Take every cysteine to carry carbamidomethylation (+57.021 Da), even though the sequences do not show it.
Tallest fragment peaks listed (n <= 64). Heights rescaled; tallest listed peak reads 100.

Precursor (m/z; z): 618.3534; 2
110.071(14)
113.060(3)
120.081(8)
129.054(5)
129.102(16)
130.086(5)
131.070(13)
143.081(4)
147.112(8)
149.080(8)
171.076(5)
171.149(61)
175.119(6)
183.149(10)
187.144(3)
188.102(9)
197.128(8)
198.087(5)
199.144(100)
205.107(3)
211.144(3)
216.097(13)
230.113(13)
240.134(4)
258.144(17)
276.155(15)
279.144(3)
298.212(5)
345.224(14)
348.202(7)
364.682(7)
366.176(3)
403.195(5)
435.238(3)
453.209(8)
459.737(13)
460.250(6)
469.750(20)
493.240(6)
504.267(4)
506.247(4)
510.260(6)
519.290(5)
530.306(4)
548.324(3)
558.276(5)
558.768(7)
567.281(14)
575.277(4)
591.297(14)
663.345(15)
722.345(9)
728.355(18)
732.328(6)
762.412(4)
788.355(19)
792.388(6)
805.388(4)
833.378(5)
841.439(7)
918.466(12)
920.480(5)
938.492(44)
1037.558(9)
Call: VVVPLHSLDEK
Assignment confidence: 99%
Alternatives: none in contention
PTMs: none; Explained intensity: 60%; Bond coverage: 8 of 10; Species: Homo sapiens; Precursor neutral mass: 1234.692 Da; Order not fixed by the main ion series: L8-D9
Labelled peaks:
- 199.144: b2
- 171.149: a2
- 938.492: y8
- 469.750: y8^2
- 728.355: y6
- 258.144: y2-H2O
- 129.102: y1-H2O
- 276.155: y2
- 663.345: internal PLHSLD
- 110.071: Imm-H
- 591.297: y5
- 183.149: internal PL-CO
- 1037.558: y9
- 147.112: y1
- 197.128: internal VP
- 453.209: internal HSLD
- 348.202: internal PLH
- 841.439: y7
- 364.682: y6^2
- 920.480: y8-H2O
- 298.212: b3
- 130.086: y1-NH3
- 504.267: y4
- 211.144: internal PL

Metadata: The material is from Homo sapiens. Experimental condition: run type: fraction series; strain: MHCC97H; material: cells; health: hepatocellular carcinoma; method: Q Exactive, data-dependent LC-MS/MS. Fragmentation = HCD.